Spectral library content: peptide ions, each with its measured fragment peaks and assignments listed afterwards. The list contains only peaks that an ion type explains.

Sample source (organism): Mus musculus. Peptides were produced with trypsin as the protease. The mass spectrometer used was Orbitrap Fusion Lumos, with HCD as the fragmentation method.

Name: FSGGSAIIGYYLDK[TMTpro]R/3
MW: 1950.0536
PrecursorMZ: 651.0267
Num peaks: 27
120.081 999 imm(F)
136.076 45 imm(Y)
175.119 60 y_1+
184.072 44 internal-SGG-H2O
202.083 71 internal-SGG
207.113 367 a_2+
217.097 67 b_2-H2O+
235.108 125 b_2+
273.120 86 internal-GGSA
274.119 66 b_3-H2O+
304.215 263 y_2++
607.422 194 y_2+
609.845 262 y_7++
666.387 301 y_8++
666.888 330 y_8++ iso1
722.929 148 y_9++
723.431 203 y_9++ iso1
758.448 91 y_10++
758.949 125 y_10++ iso1
801.964 46 y_11++
802.466 80 y_11++ iso1
858.985 135 y_13++
859.487 229 y_13++ iso1
902.502 72 y_14++
1218.682 158 y_7+
1331.766 72 y_8+
1332.770 99 y_8+ iso1
Confidence in the match: very strong, 99%

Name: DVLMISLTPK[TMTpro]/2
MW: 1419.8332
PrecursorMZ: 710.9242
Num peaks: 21
187.108 129 a_2+
201.124 32 internal-IS
213.161 26 internal-VL
215.103 368 b_2+
217.137 75 internal-LM-CO
245.132 72 internal-LM
302.171 21 internal-SLT
305.215 88 tag ion
314.154 26 internal-MIS-H2O
328.187 601 b_3+
332.164 22 internal-MIS
431.234 36 a_4+
451.320 293 y_1+
459.228 122 b_4+
548.374 999 y_2+
631.409 39 y_3-H2O+
649.421 218 y_3+
762.506 27 y_4+
849.538 127 y_5+
962.616 27 y_6+
963.624 33 y_6+ iso1
Confidence in the match: very strong, 99%

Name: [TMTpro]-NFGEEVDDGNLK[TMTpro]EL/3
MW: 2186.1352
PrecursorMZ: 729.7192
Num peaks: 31
102.055 205 imm(E)
120.081 136 imm(F)
172.071 56 internal-GN
187.071 112 internal-GE
215.103 65 internal-VD
231.061 89 internal-DD
243.134 167 y_2-H2O+
259.092 53 internal-EE
287.098 46 internal-DGN
305.215 497 tag ion
330.130 46 internal-VDD
419.258 367 b_1+
538.331 48 a_2+
546.396 117 internal-LK[TMTpro]
562.353 195 internal-K[TMTpro]E
566.326 289 b_2+
623.348 428 b_3+
675.437 85 y_3-H2O+
693.447 514 y_3+
717.461 47 internal-GNLK[TMTpro]
724.394 122 a_4+
752.390 619 b_4+
806.527 94 y_4+
853.439 128 a_5+
863.424 48 b_5-H2O+
881.433 999 b_5+
980.503 192 b_6+
1095.530 113 b_7+
1207.651 42 y_8+
1210.555 46 b_8+
1267.574 49 b_9+
Confidence in the match: very strong, 99%

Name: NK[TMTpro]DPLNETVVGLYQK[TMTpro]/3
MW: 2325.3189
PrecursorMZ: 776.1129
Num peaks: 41
136.076 200 imm(Y)
183.149 200 internal-PL-CO
211.144 129 internal-PL
213.087 76 internal-DP
226.082 100 internal-NE-H2O
244.093 135 internal-NE
292.129 58 internal-YQ
305.215 391 tag ion
325.187 220 internal-PLN
326.171 63 internal-DPL
327.130 235 internal-NET-H2O
345.141 70 internal-NET
380.220 93 b_4++
451.320 999 y_1+
454.230 146 internal-PLNE
485.271 87 b_6-NH3++
493.784 58 b_6++
547.358 239 b_2+
548.335 128 internal-K[TMTpro]D
549.791 84 b_7-NH3++
558.305 108 b_7++
561.370 97 y_2-H2O+
562.352 235 y_2-NH3+
579.379 589 y_2+
599.824 146 b_8-H2O++
600.320 178 b_8-NH3++
608.829 183 b_8++
649.360 105 b_9-H2O++
649.856 124 b_9-NH3++
658.363 70 b_9++
662.380 904 b_3+
719.396 57 y_10-NH3++
742.443 656 y_3+
758.477 113 internal-K[TMTpro]DPL
759.430 53 b_4+
844.527 74 a_5+
855.530 144 y_4+
872.517 227 b_5+
912.549 612 y_5+
986.561 58 b_6+
1011.618 321 y_6+
Confidence in the match: very strong, 99%